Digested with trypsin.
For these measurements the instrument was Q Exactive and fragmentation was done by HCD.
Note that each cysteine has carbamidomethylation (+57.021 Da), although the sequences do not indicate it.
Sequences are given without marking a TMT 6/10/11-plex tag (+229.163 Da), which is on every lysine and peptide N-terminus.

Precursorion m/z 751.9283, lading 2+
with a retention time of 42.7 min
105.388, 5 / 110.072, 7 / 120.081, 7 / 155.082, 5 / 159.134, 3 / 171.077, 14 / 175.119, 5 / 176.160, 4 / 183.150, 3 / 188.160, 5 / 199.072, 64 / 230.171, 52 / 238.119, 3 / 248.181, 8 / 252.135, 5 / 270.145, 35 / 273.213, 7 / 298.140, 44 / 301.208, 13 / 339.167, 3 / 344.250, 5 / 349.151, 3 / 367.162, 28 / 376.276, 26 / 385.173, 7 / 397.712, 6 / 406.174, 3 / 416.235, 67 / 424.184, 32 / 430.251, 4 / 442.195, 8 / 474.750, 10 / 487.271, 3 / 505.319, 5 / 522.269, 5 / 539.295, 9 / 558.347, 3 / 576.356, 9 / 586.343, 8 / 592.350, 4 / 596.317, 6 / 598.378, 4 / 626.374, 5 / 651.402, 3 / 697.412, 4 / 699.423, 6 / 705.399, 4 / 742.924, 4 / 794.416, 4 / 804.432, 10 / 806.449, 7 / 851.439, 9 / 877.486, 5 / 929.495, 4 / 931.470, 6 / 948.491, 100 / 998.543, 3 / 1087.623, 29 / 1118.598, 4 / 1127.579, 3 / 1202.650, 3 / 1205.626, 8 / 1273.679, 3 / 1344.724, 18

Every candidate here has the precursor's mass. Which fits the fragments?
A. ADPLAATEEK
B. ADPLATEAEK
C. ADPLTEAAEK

B, which is ADPLATEAEK. b and y ions matched in the spectrum: 12 for A, 14 for B and 11 for C.

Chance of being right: 99%
Ion assignments: 416.235 [b2], 230.171 [whole tag], 1087.623 [y8], 376.276 [y1], 301.208 [b1], 576.356 [y3], 273.213 [a1], 806.449 [y5], 505.319 [y2], 877.486 [y6], 626.374 [b4], 705.399 [y4], 742.924 [precursor-H2O²⁺], 697.412 [b5], 598.378 [a4], 1127.579 [b9], 558.347 [y3-H2O], 1202.650 [y9], 487.271 [y7-NH3²⁺], 998.543 [b8]